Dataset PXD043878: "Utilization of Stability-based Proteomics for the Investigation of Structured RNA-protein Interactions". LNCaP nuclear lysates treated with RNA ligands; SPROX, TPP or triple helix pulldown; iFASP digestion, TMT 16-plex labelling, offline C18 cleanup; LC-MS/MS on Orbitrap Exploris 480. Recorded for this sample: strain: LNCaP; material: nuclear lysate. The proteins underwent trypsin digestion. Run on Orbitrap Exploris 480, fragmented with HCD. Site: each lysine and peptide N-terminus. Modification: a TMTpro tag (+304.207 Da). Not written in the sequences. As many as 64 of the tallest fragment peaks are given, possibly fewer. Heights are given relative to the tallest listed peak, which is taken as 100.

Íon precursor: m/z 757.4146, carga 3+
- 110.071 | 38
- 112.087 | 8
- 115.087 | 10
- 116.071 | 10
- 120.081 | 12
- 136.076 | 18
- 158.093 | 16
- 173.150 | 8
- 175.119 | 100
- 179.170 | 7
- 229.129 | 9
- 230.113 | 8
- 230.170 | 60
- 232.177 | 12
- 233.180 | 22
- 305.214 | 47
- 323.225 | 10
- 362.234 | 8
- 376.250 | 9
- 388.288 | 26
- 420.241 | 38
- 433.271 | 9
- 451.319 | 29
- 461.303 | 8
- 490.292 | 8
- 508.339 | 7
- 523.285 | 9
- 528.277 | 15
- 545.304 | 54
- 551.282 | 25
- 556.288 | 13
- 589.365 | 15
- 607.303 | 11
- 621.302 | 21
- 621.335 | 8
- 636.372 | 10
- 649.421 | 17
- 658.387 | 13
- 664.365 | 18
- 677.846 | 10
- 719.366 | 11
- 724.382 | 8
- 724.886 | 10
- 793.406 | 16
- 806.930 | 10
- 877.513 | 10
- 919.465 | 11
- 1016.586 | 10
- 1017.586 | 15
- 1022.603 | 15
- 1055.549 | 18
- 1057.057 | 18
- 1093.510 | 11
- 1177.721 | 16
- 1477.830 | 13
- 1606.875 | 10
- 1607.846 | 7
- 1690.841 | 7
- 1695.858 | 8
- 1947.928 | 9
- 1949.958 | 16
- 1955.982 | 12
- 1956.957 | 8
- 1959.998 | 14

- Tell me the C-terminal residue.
  Arginine, R.

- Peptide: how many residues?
  15 residues in total.

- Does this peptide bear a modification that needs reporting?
  Negative.

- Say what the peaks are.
  112.087 imm R-NH3, 158.093 y1-NH3+, 175.119 y1+, 305.214 whole tag, 420.241 b1+, 523.285 a2+, 528.277 y5-NH3+, 545.304 y5+, 551.282 b2+, 589.365 y8++, 636.372 a3+, 658.387 y6+, 664.365 b3+, 793.406 b4+, 806.930 b9++, 1093.510 b7+, 1177.721 y8+, 1477.830 y11+, 1606.875 y12+

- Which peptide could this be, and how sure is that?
  DMLEGQDSKLPSSVR - confident